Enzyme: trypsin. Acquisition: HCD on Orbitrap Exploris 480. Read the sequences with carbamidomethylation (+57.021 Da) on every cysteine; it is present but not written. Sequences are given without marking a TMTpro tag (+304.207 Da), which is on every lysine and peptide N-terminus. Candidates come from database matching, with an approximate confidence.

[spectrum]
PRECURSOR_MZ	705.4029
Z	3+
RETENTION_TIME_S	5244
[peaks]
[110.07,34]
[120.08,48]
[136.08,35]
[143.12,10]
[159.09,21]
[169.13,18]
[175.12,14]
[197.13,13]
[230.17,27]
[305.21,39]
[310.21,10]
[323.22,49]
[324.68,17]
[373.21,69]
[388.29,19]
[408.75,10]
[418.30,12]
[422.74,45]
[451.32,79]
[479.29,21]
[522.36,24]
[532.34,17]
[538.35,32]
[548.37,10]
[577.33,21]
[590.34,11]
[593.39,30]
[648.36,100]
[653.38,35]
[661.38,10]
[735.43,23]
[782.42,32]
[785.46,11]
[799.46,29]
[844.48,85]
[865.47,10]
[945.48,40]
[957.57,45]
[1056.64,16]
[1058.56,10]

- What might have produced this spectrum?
  SGQAPVLVIYEDSK
P(correct): 99%
Other contenders: none found

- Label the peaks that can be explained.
  immonium Y at 136.08, PV-CO internal at 169.13, PV internal at 197.13, cleaved tag at 305.21, PVL internal at 310.21, y1 at 451.32, y2 at 538.35, b3 at 577.33, b4 at 648.36, y3 at 653.38, y4 at 782.42, b6 at 844.48, y5 at 945.48, b7 at 957.57, b8 at 1056.64, y6 at 1058.56